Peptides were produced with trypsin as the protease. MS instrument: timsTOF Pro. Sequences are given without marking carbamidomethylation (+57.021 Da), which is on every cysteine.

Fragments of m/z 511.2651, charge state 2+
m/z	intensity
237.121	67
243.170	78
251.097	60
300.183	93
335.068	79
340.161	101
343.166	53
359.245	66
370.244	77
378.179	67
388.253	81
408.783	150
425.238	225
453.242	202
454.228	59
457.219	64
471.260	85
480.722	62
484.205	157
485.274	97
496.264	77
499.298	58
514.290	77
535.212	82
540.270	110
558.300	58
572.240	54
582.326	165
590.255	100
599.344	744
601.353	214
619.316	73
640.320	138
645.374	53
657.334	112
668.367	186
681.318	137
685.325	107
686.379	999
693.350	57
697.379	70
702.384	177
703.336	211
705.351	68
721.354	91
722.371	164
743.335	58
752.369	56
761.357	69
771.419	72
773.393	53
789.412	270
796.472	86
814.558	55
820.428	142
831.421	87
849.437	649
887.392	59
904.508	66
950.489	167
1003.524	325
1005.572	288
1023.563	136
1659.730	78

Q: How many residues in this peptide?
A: The peptide is 9 residues long.

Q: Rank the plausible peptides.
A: {"ATYSPNQLK": "99%"}

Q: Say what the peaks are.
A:
ion	m/z
y2-NH3	243.170
y5^2	300.183
internal-PNQ	340.161
y3-H2O	370.244
y3	388.253
internal-PNQL	453.242
y4-NH3	485.274
y5-NH3	582.326
y5	599.344
y6-H2O	668.367
y6	686.379
y7-H2O	831.421
y7	849.437
y8	950.489

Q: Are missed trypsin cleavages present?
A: None present.

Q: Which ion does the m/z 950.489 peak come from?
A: What appears at m/z 950.489 is y8, namely the last 8 residues (TYSPNQLK), charge 1+.

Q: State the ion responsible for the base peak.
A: m/z 686.379 is labelled y6, which refers to the last 6 residues (SPNQLK), charge 1+.